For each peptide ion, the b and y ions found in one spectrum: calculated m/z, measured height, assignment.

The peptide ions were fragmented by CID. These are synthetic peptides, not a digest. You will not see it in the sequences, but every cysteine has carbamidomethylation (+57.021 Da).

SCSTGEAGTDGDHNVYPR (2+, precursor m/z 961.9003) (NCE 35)
272.172; 3 = y2 / 335.102; 1 = b3
435.235; 31 = y3 / 436.150; 3 = b4
493.171; 1 = b5 / 534.303; 9 = y4
587.268; 1 = y10^2 / 615.779; 2 = y11^2
622.214; 4 = b6 / 648.346; 23 = y5
651.297; 5 = y12^2 / 693.251; 5 = b7
715.818; 2 = y13^2 / 744.329; 13 = y14^2
744.786; 13 = b15^2 / 750.272; 2 = b8
785.405; 100 = y6 / 794.853; 10 = y15^2
826.318; 1 = b16^2 / 838.369; 18 = y16^2
851.320; 3 = b9 / 874.844; 1 = b17^2
900.432; 6 = y7 / 918.384; 5 = y17^2
957.454; 1 = y8 / 966.347; 1 = b10
1023.368; 1 = b11 / 1072.481; 19 = y9
1138.395; 10 = b12 / 1173.528; 14 = y10
1230.550; 55 = y11 / 1275.454; 14 = b13
1301.587; 45 = y12 / 1389.497; 10 = b14
1430.630; 6 = y13 / 1487.651; 11 = y14
1488.566; 41 = b15 / 1588.699; 2 = y15
1651.629; 26 = b16 / 1675.731; 5 = y16
1748.682; 2 = b17

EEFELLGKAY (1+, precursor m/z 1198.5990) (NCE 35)
381.213; 2 = y3 / 406.161; 3 = b3
438.235; 7 = y4 / 535.203; 3 = b4
551.319; 6 = y5 / 648.288; 11 = b5
664.403; 6 = y6 / 761.372; 25 = b6
793.445; 2 = y7 / 818.393; 16 = b7
940.514; 10 = y8 / 946.488; 14 = b8
1017.525; 100 = b9 / 1069.556; 3 = y9

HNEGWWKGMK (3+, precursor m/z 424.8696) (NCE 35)
126.558; 1 = b2^2 / 147.113; 38 = y1
168.091; 1 = y3^2 / 191.079; 2 = b3^2
232.138; 7 = y4^2 / 252.109; 33 = b2
278.153; 4 = y2 / 312.630; 24 = b5^2
325.178; 37 = y5^2 / 335.175; 77 = y3
381.152; 60 = b3 / 418.218; 14 = y6^2
438.173; 48 = b4 / 446.729; 49 = y7^2
463.270; 57 = y4 / 469.717; 9 = b7^2
498.228; 31 = b8^2 / 511.250; 27 = y8^2
563.748; 100 = b9^2 / 568.271; 100 = y9^2
624.253; 67 = b5 / 649.349; 61 = y5
810.332; 39 = b6 / 835.428; 3 = y6
892.450; 9 = y7 / 938.427; 2 = b7
995.448; 1 = b8

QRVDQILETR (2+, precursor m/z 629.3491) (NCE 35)
276.167; 84 = y2 / 285.167; 7 = b2
314.164; 1 = b5^2 / 316.192; 1 = y5^2
384.235; 3 = b3 / 405.209; 7 = y3
427.248; 4 = b7^2 / 487.269; 1 = y8^2
491.769; 1 = b8^2 / 499.262; 92 = b4
518.293; 12 = y4 / 542.293; 3 = b9^2
565.320; 7 = y9^2 / 631.377; 1 = y5
740.405; 8 = b6 / 759.436; 90 = y6
853.489; 13 = b7 / 874.463; 14 = y7
973.531; 21 = y8 / 982.532; 100 = b8
1083.579; 8 = b9 / 1129.632; 1 = y9

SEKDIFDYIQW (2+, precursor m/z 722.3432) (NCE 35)
205.097; 4 = y1 / 217.082; 2 = b2
287.148; 1 = b5^2 / 333.156; 43 = y2
345.177; 9 = b3 / 418.195; 2 = b7^2
446.240; 15 = y3 / 460.204; 9 = b4
499.727; 7 = b8^2 / 556.269; 20 = b9^2
573.288; 49 = b5 / 609.303; 31 = y4
614.306; 5 = y9^2 / 620.298; 44 = b10^2
678.827; 6 = y10^2 / 724.330; 1 = y5
835.383; 52 = b7 / 871.398; 32 = y6
984.483; 4 = y7 / 998.447; 43 = b8
1099.510; 4 = y8 / 1111.531; 100 = b9
1227.604; 7 = y9 / 1239.589; 88 = b10
1356.647; 1 = y10

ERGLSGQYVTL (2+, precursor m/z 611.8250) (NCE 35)
233.150; 38 = y2 / 286.151; 3 = b2
332.218; 4 = y3 / 343.172; 1 = b3
364.688; 1 = b7^2 / 446.220; 8 = b8^2
456.257; 6 = b4 / 495.281; 37 = y4
495.754; 37 = b9^2 / 543.289; 6 = b5
546.278; 100 = b10^2 / 600.310; 2 = b6
623.340; 1 = y5 / 680.361; 3 = y6
728.369; 12 = b7 / 767.393; 5 = y7
891.432; 16 = b8 / 937.499; 3 = y9
990.500; 90 = b9 / 1091.548; 3 = b10

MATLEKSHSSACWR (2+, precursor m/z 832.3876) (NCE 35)
304.133; 4 = b3 / 361.198; 3 = y2
381.197; 1 = b7^2 / 417.217; 2 = b4
449.726; 1 = b8^2 / 452.198; 3 = y7^2
493.242; 1 = b9^2 / 495.714; 1 = y8^2
521.229; 9 = y3 / 546.259; 9 = b5
559.762; 11 = y9^2 / 572.277; 1 = b11^2
592.266; 9 = y4 / 624.283; 6 = y10^2
652.292; 1 = b12^2 / 674.354; 6 = b6
679.298; 22 = y5 / 680.825; 13 = y11^2
731.349; 25 = y12^2 / 745.332; 1 = b13^2
761.386; 17 = b7 / 766.330; 51 = y6
898.445; 12 = b8 / 903.389; 54 = y7
985.477; 10 = b9 / 990.421; 100 = y8
1072.509; 3 = b10 / 1118.516; 46 = y9
1143.546; 5 = b11 / 1247.559; 17 = y10
1303.577; 2 = b12 / 1360.643; 3 = y11
1461.690; 2 = y12 / 1489.656; 3 = b13
1532.727; 1 = y13